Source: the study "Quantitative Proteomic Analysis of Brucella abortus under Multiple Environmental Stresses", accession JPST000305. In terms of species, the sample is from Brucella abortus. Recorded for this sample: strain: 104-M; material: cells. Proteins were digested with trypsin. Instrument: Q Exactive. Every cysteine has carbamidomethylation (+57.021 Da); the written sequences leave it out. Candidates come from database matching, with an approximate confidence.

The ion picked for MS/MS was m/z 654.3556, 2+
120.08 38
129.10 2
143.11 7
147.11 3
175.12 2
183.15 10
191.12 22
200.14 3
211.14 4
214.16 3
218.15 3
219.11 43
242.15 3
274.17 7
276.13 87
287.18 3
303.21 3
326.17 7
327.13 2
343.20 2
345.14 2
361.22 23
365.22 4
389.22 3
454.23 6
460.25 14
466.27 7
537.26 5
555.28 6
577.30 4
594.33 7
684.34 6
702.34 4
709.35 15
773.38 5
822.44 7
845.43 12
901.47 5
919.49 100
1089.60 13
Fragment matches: 147.11 (y1 +K); 218.15 (y2 +A); 365.22 (y3 +F); 466.27 (y4 +T); 594.33 (y5 +Q); 709.35 (y6 +D); 822.44 (y7 +I); 919.49 (y8 +P); 460.25 (y8++); 1089.60 (y10 +GL); 219.11 (b2 +FA); 276.13 (b3 +G); 389.22 (b4 +L); 129.10 (y1-H2O); 200.14 (y2-H2O); 577.30 (y5-NH3); 191.12 (a2); 361.22 (a4); 183.15 (internal-LP-CO); 211.14 (internal-LP); 242.15 (internal-AGL); 326.17 (internal-PID); 327.13 (internal-DQT-H2O); 345.14 (internal-DQT); 454.23 (internal-PIDQ); 555.28 (internal-PIDQT); 702.34 (internal-PIDQTF); 120.08 (immonium F)
Top candidate: FAGLPIDQTFAK - very strong, 99%
Molecular formula: C62H94N14O17
Calculated mass: 1306.6921 Da
Bonds covered: 10 of 11
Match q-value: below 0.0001
Protein: AP endonuclease family 1 domain protein (BruAb1_0641, Q57EB8)
Neutral mass: 1306.697 Da